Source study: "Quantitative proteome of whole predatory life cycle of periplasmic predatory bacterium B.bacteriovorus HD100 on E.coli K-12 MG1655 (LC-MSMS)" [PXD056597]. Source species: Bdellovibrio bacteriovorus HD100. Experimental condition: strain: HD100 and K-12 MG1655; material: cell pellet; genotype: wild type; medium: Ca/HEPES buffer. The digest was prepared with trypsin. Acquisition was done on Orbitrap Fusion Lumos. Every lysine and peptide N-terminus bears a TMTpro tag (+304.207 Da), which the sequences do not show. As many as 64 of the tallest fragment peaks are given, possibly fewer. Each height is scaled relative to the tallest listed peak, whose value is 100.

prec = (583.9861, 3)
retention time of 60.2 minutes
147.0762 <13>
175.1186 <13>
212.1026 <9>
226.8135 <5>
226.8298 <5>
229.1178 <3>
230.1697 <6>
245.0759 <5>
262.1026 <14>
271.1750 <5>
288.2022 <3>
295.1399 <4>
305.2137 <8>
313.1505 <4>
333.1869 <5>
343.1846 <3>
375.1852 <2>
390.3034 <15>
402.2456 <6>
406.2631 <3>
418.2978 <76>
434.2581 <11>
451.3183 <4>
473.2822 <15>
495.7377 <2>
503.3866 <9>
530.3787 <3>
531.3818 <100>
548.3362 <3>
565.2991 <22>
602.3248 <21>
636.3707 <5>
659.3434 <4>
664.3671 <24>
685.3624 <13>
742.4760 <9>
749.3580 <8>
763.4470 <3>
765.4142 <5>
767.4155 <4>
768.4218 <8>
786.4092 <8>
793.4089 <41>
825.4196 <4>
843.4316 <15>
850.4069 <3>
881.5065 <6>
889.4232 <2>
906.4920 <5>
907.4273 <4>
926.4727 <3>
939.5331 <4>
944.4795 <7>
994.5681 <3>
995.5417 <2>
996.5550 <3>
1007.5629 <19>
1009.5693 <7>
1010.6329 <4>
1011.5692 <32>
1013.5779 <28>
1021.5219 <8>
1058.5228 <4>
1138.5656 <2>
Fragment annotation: y1 +R 175.12; y2 +L 288.20; y3 +N 402.25; y4 +A 473.28; y5 +E 602.32; y6 +M(ox) 749.36; y6++ 375.19; y7 +T 850.41; y8 +G 907.43; b1 +L 418.30; b2 +I 531.38; b4 +PN 742.48; y2-NH3 271.18; y6-CH4SO 685.36; y6-CH4SO++ 343.18; y7-CH4SO 786.41; y8-CH4SO 843.43; y8-H2O 889.42; y9-CH4SO 944.48; y9-H2O++ 495.74; y10-CH4SO 1058.52; a1 390.30; a2 503.39; PN internal 212.10; PNT-H2O internal 295.14; PNT internal 313.15; intact tag 305.21
Matches: {"LIPNTGTM(ox)EANLR": "confident, 99%"}
Elemental formula: C68[13C]7H129N19[15N]2O24S
Bond coverage: 11 of 12
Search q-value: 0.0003
Precursor neutral mass: 1748.936 Da
Order not fixed by the main ion series: P3-N4
Likely also present: EMVELDQ (2+, m/z 584.30): y1 147.08; y2 262.10; b2 565.30; b3 664.37; b4 793.41; b5 906.49; b6 1021.52